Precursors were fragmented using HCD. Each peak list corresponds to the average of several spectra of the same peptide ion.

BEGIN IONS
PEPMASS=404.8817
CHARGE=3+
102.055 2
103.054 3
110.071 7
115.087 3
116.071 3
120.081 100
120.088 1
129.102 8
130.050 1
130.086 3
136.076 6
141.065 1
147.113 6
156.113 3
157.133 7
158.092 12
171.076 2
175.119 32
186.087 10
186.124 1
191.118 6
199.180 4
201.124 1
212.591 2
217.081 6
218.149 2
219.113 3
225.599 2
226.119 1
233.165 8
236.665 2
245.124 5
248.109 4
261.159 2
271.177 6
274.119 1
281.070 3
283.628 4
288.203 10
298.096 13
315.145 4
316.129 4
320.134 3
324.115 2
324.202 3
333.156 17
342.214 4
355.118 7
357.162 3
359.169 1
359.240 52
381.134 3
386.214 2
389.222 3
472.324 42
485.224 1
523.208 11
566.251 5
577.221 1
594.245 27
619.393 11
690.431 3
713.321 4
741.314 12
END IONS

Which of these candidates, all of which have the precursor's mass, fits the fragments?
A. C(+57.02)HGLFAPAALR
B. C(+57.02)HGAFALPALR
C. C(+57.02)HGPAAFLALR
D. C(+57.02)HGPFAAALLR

C
Counting the matched b and y ions gives 5 for A, 5 for B, 12 for C and 7 for D.

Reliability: secure, 99%
Assigned peaks:
110.071	imm(H)
120.081	imm(F)
158.092	y1-NH3+
175.119	y1+
191.118	int. AF-CO
219.113	int. AF
226.119	int. GPA
233.165	int. FL-CO
236.665	y4++
261.159	int. FL
271.177	y2-NH3+
288.203	y2+
298.096	b2+
342.214	y3-NH3+
355.118	b3+
359.240	y3+
472.324	y4+
523.208	b5+
566.251	a6+
594.245	b6+
619.393	y5+
690.431	y6+
713.321	a7+
741.314	b7+